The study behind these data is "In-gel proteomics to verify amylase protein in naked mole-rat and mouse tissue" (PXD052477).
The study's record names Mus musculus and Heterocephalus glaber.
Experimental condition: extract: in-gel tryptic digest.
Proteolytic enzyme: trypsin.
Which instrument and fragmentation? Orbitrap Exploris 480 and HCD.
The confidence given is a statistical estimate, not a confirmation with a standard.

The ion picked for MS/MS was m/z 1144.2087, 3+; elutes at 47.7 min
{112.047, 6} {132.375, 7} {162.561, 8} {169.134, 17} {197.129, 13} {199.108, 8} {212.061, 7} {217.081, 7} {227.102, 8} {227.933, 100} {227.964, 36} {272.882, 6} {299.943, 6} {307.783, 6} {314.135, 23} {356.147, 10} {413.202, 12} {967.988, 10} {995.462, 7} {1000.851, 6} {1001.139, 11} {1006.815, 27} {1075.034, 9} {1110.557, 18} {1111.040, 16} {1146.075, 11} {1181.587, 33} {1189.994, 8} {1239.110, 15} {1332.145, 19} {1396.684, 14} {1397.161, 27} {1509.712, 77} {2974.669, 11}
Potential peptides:
1. TDPVPEEGEDAAATLSITETLSEEEQDELRR (fairly confident, 90%)
Calculated monoisotopic mass: 3429.5907 Da; Precursor error: +4.0 ppm; Matched intensity: 51%; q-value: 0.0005
Peak annotations: int PV-CO (169.134), int PV (197.129), int PE-CO (199.108), b2 (217.081), int PE (227.102), b3 (314.135), int PEE (356.147), b4 (413.202), y16(2+) (967.988), y18(2+) (1075.034), y19(2+) (1110.557), y20(2+) (1146.075), y21(2+) (1181.587), y22(2+) (1239.110), y24(2+) (1332.145), y25(2+) (1396.684), y27(2+) (1509.712)